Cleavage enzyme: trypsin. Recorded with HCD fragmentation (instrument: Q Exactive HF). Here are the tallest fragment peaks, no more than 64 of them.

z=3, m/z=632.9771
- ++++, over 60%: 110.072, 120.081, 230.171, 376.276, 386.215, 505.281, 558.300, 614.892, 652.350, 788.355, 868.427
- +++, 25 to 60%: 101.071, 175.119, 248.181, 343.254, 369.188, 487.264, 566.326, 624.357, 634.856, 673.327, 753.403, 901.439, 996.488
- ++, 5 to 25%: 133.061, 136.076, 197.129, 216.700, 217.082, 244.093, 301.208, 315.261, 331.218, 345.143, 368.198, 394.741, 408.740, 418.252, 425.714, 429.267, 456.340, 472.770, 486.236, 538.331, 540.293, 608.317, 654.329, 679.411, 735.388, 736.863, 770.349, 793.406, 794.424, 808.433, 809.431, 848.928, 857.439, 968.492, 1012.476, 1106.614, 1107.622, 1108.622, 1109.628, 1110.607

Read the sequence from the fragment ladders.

The precursor is at m/z 632.9771, its charge is 3+, and its neutral mass is 1895.909 Da.

The y ions, taken from the C-terminus, build up from water plus a proton (19.018):
y1 175.119: +156.101 = R
y3 386.215: +211.096 = a mass that would fit N + P
y4 487.264: +101.049 = T
y5 558.300: +71.036 = A
y6 673.327: +115.027 = D
y7 788.355: +115.028 = D
y8 901.439: +113.084 = L/I
MH+ exceeds the last y ion by 995.48, corresponding to a gap, left open

From the N-terminus, the b series, with one proton (1.007) as its origin:
b1 331.218: +330.211 = T with the terminal +229.16
b2 418.252: +87.034 = S
b3 505.281: +87.029 = S
b4 652.350: +147.069 = F
b5 753.403: +101.053 = T
b6 868.427: +115.024 = D
b7 996.488: +128.061 = Q

Result: [+229.1629]-TSSFTDQLDDAT{211.096}R, incomplete where a mass is shown. Leu and Ile weigh the same, so both are written L.

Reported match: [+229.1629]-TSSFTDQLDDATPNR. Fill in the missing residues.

211.096 = PN (calculated 211.096)
Calculated mass 1895.906 Da; observed 1895.909 Da.

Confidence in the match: high
Identified fragments: 175.119 y1, 386.215 y3, 487.264 y4, 558.300 y5, 673.327 y6, 788.355 y7, 901.439 y8, 331.218 b1, 418.252 b2, 505.281 b3, 652.350 b4, 753.403 b5, 868.427 b6, 996.488 b7, 369.188 y3-17, 540.293 y5-18, 770.349 y7-18, 1012.476 y9-17, 735.388 b5-18, 624.357 a4, 968.492 a7, 217.082 internal TD, 244.093 internal DQ, 345.143 internal TDQ, 101.071 Q immonium, 120.081 F immonium, 230.171 intact tag